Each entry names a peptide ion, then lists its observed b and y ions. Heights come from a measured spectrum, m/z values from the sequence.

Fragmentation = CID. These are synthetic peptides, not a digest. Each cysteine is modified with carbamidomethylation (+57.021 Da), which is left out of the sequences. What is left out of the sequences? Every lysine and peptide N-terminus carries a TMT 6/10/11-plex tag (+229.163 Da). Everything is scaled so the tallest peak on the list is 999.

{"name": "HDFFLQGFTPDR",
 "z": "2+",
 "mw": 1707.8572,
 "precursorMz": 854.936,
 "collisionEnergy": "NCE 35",
 "mz": [346.672, 367.229, 387.199, 467.243, 482.256, 488.246, 537.782, 611.316, 629.324, 635.315, 661.840, 692.336, 710.367, 767.880, 776.393, 820.395, 889.477, 933.479, 1017.536, 1074.557, 1080.547, 1221.625, 1227.616, 1322.673, 1342.643, 1534.753],
 "rel_int": [10, 170, 80, 10, 859, 60, 90, 20, 190, 50, 40, 220, 80, 20, 330, 180, 290, 210, 609, 110, 180, 230, 999, 160, 400, 330],
 "ann": ["y6++", "b1", "y3", "y8++", "b2", "y4", "b7++", "b8++", "b3", "y5", "b9++", "y6", "b10++", "b11++", "b4", "y7", "b5", "y8", "b6", "b7", "y9", "b8", "y10", "b9", "y11", "b11"]}

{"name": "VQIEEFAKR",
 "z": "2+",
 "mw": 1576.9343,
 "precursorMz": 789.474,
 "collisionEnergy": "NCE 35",
 "mz": [329.239, 375.745, 440.266, 457.297, 504.787, 532.377, 561.329, 570.381, 603.414, 625.359, 699.424, 702.419, 750.482, 828.466, 879.525, 975.535, 1008.568, 1046.572, 1121.652, 1249.710, 1403.830],
 "rel_int": [539, 150, 60, 689, 20, 100, 30, 400, 170, 190, 759, 739, 999, 759, 689, 220, 579, 230, 480, 679, 480],
 "ann": ["b1", "y4++", "y5++", "b2", "y6++", "y2", "y7++", "b3", "y3", "y8++", "b4", "b8++", "y4", "b5", "y5", "b6", "y6", "b7", "y7", "y8", "b8"]}

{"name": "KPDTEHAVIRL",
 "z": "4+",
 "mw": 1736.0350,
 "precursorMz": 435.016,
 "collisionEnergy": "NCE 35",
 "mz": [279.836, 288.203, 294.218, 354.729, 384.212, 389.557, 400.258, 401.287, 413.236, 446.259, 450.781, 469.775, 500.355, 515.303, 527.288, 571.393, 575.814, 583.832, 619.351, 708.452],
 "rel_int": [20, 20, 40, 220, 30, 899, 450, 180, 340, 40, 70, 90, 310, 999, 40, 360, 50, 200, 10, 20],
 "ann": ["y7+++", "y2", "b1++", "y6++", "y10+++", "b6+++", "b3++", "y3", "b7+++", "b8+++", "b4++", "y8++", "y4", "b5++", "y9++", "y5", "y10++", "b6++", "b7++", "y6"]}

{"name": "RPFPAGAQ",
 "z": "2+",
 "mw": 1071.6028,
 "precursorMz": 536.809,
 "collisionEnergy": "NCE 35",
 "mz": [218.114, 275.135, 364.226, 386.271, 399.745, 428.256, 443.225, 463.774, 483.324, 590.293, 630.393, 687.346, 727.445, 798.482, 855.504, 926.541],
 "rel_int": [46, 70, 139, 349, 232, 395, 465, 999, 139, 46, 163, 209, 116, 116, 186, 418],
 "ann": ["y2", "y3", "b4++", "b1", "b5++", "b6++", "y5", "b7++", "b2", "y6", "b3", "y7", "b4", "b5", "b6", "b7"]}

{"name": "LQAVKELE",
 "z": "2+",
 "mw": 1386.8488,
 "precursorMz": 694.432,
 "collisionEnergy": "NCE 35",
 "mz": [343.254, 471.313, 499.842, 523.308, 542.350, 564.363, 620.905, 641.418, 747.445, 846.513, 917.551, 1045.609],
 "rel_int": [180, 200, 270, 40, 190, 999, 829, 210, 210, 150, 210, 260],
 "ann": ["b1", "b2", "b5++", "y7++", "b3", "b6++", "b7++", "b4", "y4", "y5", "y6", "y7"]}

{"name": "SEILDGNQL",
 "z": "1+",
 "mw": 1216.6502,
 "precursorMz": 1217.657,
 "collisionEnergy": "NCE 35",
 "mz": [446.245, 559.329, 672.413, 787.440, 844.461, 958.504, 1086.563],
 "rel_int": [130, 160, 170, 999, 80, 210, 350],
 "ann": ["b2", "b3", "b4", "b5", "b6", "b7", "b8"]}

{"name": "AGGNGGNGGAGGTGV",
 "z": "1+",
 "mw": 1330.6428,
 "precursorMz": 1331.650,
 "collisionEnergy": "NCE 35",
 "mz": [415.250, 461.235, 529.293, 575.278, 586.315, 643.336, 689.321, 746.343, 757.379, 803.364, 814.401, 871.422, 917.407, 942.459, 974.429, 999.481, 1031.450, 1056.502, 1157.550, 1214.571],
 "rel_int": [30, 20, 350, 10, 140, 270, 10, 20, 599, 40, 440, 579, 20, 999, 50, 649, 110, 549, 739, 579],
 "ann": ["b3", "y6", "b4", "y8", "b5", "b6", "y9", "y10", "b7", "y11", "b8", "b9", "y12", "b10", "y13", "b11", "y14", "b12", "b13", "b14"]}

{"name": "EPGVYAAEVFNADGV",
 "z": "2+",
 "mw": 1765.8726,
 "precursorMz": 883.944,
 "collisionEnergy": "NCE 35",
 "mz": [359.213, 361.172, 475.215, 513.287, 612.355, 622.283, 721.352, 775.419, 846.456, 850.394, 917.493, 921.431, 992.468, 1046.536, 1145.604, 1155.532, 1292.672, 1406.715, 1408.674],
 "rel_int": [347, 41, 184, 61, 326, 408, 428, 306, 265, 245, 347, 122, 82, 653, 999, 204, 469, 102, 367],
 "ann": ["b1", "y4", "y5", "b3", "b4", "y6", "y7", "b5", "b6", "y8", "b7", "y9", "y10", "b8", "b9", "y11", "b10", "b11", "y14"]}

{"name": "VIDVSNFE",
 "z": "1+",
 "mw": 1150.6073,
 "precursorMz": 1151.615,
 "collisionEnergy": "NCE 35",
 "mz": [329.239, 409.172, 442.323, 496.204, 557.350, 595.272, 656.418, 710.299, 743.450, 823.383, 857.493, 1004.561],
 "rel_int": [60, 20, 150, 20, 999, 430, 500, 60, 320, 60, 470, 739],
 "ann": ["b1", "y3", "b2", "y4", "b3", "y5", "b4", "y6", "b5", "y7", "b6", "b7"]}

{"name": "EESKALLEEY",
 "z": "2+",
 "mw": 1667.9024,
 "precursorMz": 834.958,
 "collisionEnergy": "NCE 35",
 "mz": [359.213, 488.255, 502.295, 558.837, 575.287, 615.379, 666.334, 679.900, 744.422, 932.545, 1003.582, 1094.630, 1116.667, 1181.661, 1229.751, 1310.704, 1358.793],
 "rel_int": [40, 120, 170, 440, 20, 360, 80, 629, 999, 30, 40, 20, 50, 80, 40, 40, 20],
 "ann": ["b1", "b2", "b5++", "b6++", "b3", "b7++", "y5", "b8++", "b9++", "b4", "b5", "y7", "b6", "y8", "b7", "y9", "b8"]}